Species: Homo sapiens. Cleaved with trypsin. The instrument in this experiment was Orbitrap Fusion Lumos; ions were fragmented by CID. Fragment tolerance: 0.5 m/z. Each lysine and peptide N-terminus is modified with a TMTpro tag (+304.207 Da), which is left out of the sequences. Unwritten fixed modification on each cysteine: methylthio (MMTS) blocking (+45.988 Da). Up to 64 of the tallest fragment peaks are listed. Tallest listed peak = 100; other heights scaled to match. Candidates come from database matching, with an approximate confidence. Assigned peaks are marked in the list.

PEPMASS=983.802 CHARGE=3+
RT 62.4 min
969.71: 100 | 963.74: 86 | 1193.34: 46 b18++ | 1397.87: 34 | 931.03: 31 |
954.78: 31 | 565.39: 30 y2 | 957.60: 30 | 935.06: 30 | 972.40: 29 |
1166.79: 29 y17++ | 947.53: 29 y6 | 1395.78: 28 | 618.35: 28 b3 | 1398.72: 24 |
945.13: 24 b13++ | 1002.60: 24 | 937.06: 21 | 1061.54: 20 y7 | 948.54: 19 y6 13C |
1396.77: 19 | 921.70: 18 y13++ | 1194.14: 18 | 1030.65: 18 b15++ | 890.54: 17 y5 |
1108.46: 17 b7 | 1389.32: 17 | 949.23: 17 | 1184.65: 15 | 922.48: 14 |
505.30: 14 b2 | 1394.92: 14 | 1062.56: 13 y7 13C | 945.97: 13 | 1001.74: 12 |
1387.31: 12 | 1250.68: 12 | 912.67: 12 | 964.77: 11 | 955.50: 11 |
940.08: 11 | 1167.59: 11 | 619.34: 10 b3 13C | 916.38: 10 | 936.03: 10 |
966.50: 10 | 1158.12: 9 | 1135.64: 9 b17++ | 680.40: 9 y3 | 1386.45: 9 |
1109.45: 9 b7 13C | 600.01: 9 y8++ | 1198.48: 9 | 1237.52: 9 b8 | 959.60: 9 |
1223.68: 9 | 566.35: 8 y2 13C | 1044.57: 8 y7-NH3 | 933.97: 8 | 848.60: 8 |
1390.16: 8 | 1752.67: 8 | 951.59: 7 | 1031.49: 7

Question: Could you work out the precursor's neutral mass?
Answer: Neutral mass: 2948.384 Da; formula: (m/z − 1.00728) × 3.

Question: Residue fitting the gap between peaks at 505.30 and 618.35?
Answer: The gap comes to 113.05. The residue that fits is leucine or isoleucine (L/I), residue mass 113.08.

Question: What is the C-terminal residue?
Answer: Lysine (K)

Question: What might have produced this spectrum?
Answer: AEIPCEDEQEQEHNGPLDNK
Probability: 0.99
Could also be: n/a

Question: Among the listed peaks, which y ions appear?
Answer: y2, y3, y5, y6, y7, y8, y13 and y17.

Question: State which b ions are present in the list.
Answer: b2, b3, b7, b8, b13, b15, b17 and b18.